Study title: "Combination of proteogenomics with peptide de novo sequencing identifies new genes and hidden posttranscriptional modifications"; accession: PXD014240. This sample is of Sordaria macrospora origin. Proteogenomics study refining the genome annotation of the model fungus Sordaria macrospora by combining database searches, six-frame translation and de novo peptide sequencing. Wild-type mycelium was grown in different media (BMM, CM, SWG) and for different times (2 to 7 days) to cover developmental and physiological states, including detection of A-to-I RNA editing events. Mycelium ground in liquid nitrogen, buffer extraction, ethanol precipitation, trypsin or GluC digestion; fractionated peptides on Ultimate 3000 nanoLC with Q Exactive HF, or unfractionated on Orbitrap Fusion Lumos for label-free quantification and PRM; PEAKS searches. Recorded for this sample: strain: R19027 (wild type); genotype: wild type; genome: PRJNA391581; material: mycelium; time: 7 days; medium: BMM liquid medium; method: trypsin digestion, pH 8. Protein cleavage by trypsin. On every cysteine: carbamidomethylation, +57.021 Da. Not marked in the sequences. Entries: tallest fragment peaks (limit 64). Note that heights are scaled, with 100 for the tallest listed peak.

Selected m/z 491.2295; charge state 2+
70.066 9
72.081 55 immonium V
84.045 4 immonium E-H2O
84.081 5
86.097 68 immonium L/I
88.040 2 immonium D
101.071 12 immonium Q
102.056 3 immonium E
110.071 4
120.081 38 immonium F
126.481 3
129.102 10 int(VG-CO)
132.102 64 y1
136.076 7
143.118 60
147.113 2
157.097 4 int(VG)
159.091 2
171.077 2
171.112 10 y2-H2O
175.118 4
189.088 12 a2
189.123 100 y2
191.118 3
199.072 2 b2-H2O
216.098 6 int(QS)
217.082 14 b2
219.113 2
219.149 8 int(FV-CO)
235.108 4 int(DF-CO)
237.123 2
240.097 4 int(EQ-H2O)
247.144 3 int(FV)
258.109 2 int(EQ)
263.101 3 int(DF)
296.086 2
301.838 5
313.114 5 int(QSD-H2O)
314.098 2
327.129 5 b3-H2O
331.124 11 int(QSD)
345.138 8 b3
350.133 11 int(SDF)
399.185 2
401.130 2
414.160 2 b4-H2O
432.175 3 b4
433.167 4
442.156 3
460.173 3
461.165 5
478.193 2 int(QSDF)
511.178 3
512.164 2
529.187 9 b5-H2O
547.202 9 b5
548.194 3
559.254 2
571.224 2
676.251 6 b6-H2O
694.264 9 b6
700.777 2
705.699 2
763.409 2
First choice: SEQSDFVGL (0.99)
Elemental formula: C42H64N10O17
Cleavages seen: 7 of 8
From protein: Probable Xaa-Pro aminopeptidase P (SMACR_08089, A0A8S8ZKU6)
Measured neutral mass: 980.444 Da
Peptide ends: one end was not made by the enzyme
Order not shown by the fragments: S1-E2